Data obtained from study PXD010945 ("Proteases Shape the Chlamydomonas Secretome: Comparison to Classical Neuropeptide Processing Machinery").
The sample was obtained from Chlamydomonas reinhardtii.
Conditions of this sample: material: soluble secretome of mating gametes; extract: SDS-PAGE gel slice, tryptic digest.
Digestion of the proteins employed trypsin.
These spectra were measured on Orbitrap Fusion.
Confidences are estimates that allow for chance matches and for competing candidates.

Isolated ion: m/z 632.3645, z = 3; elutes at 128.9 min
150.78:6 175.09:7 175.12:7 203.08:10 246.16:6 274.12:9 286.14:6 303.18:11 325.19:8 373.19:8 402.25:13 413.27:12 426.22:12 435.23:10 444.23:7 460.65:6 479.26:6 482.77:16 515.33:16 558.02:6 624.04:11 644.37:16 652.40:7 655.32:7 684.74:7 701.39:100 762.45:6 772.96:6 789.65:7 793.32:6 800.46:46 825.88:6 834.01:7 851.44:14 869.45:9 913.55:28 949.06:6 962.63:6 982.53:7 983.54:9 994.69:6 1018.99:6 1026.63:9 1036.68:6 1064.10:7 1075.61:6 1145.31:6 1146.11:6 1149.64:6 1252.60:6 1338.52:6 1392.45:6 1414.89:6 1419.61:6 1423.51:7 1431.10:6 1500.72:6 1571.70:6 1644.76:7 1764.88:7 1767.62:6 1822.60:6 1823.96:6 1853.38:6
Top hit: MAAVAPNLTILVGELVGAR
Reliability: 0.99
Alternative assignments: nothing close
Modifications: none | Elemental formula: C84H147N23O24S | Monoisotopic mass: 1894.0710 Da | Precursor mass error: +0.4 ppm | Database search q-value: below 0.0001 | Source protein: Nop domain-containing protein (CHLRE_10g441400v5, A0A2K3DAI9) | Species: Chlamydomonas reinhardtii | Observed mass: 1894.072 Da
Assigned peaks:
150.78 6 none
175.09 7 a2+
175.12 7 y1+
203.08 10 b2+
246.16 6 y2+
274.12 9 b3+
286.14 6 int(VGE)
303.18 11 y3+
325.19 8 int(PNL)
373.19 8 b4+
402.25 13 y4+
413.27 12 none
426.22 12 none
435.23 10 none
444.23 7 b5+
460.65 6 none
479.26 6 none
482.77 16 none
515.33 16 y5+
558.02 6 none
624.04 11 none
644.37 16 y6+
652.40 7 int(PNLTIL)
655.32 7 b7+
684.74 7 none
701.39 100 y7+
762.45 6 none
772.96 6 none
789.65 7 none
793.32 6 none
800.46 46 y8+
825.88 6 none
834.01 7 none
851.44 14 b9-H2O+
869.45 9 b9+
913.55 28 y9+
949.06 6 none
962.63 6 none
982.53 7 b10+
983.54 9 none
994.69 6 none
1018.99 6 none
1026.63 9 y10+
1036.68 6 none
1064.10 7 none
1075.61 6 none
1145.31 6 none
1146.11 6 none
1149.64 6 none
1252.60 6 none
1338.52 6 none
1392.45 6 none
1414.89 6 none
1419.61 6 none
1423.51 7 none
1431.10 6 none
1500.72 6 none
1571.70 6 none
1644.76 7 none
1764.88 7 none
1767.62 6 none
1822.60 6 none
1823.96 6 none
1853.38 6 none